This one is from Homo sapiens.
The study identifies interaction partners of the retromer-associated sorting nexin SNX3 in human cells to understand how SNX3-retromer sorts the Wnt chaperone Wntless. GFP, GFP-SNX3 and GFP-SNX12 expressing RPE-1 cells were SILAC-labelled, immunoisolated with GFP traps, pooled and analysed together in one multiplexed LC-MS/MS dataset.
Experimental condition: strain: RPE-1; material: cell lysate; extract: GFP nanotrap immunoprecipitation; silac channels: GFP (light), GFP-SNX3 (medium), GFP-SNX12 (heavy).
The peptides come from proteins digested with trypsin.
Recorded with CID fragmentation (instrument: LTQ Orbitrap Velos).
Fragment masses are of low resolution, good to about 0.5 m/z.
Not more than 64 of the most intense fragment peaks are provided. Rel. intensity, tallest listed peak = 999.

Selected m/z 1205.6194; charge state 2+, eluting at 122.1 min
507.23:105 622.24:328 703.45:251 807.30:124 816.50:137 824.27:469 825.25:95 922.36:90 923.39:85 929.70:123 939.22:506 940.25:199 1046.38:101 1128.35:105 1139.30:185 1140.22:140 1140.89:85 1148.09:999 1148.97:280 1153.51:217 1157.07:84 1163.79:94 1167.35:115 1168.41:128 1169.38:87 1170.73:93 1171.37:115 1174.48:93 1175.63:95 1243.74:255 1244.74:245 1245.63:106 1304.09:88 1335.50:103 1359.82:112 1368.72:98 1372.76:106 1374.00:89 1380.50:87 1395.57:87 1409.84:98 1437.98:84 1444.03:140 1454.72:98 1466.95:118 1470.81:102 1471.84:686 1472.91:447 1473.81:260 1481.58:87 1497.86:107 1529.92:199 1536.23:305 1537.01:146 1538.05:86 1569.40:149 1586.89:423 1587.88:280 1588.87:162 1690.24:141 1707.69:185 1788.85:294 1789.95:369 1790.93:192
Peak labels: 703.45 y7 | 816.50 y8 | 929.70 y9 | 1243.74 y12 | 1372.76 y13 | 1471.84 y14 | 1586.89 y15 | 1788.85 y17 | 1148.09 y21 2+ | 507.23 b4 | 622.24 b5 | 824.27 b7 | 939.22 b8 | 1167.35 b10 | 1481.58 b13 | 1707.69 b15 | 807.30 b7-NH3 | 922.36 b8-NH3 | 825.25 b7 13C | 940.25 b8 13C | 1244.74 y12 13C | 1472.91 y14 13C | 1587.88 y15 13C | 1789.95 y17 13C
Leading candidate: DR[+6.0201]DNDSDDVESNLLLPAGIALR[+6.0201] - very high, 99%
Modifications: a heavy SILAC label on R2 and a heavy SILAC label on R22
Chemical formula: C87[13C]12H164N30O39
Theoretical neutral mass: 2409.2175 Da
Precursor error: +2.8 ppm
Share of listed intensity explained: 57%
Bond coverage: 10 of 21
Order not shown by the fragments: R2-N4, S6-D7, S11-L13, P16-R22